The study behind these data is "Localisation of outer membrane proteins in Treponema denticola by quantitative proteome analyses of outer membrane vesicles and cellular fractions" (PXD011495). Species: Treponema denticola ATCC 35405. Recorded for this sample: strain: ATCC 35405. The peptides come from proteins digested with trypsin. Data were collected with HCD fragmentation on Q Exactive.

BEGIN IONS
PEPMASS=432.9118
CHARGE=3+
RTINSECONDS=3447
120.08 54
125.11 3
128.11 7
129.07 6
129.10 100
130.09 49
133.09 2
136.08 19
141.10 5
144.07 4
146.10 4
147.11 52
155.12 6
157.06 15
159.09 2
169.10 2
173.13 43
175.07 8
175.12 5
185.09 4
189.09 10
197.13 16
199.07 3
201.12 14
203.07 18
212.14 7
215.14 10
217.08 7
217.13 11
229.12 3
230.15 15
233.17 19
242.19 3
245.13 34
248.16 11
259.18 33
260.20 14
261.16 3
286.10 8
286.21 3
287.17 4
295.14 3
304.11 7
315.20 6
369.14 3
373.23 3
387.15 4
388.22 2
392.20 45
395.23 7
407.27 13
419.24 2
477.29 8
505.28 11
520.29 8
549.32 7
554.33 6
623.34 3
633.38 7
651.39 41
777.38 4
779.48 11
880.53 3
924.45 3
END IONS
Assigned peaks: 120.08 F immonium; 129.10 y1-H2O; 130.09 y1-NH3; 147.11 y1; 173.13 a2; 201.12 b2; 242.19 y2-H2O; 260.20 y2; 286.10 int. SDT-H2O; 304.11 int. SDT; 373.23 int. KPF; 392.20 int. PFF; 407.27 y3; 505.28 int. PFFL; 520.29 int. KPFF; 554.33 y4; 651.39 y5; 779.48 y6; 880.53 y7
Plausible peptides:
  LSDTTKPFFLK, probability 99%
PTMs: none
Molecular formula: C62H97N13O17
Calculated mass: 1295.7125 Da
Error: +0.8 ppm
Bonds covered: 8 of 10
Protein: Carboxylesterase, putative (TDE_0187, Q73RA4)
Taxon: Treponema denticola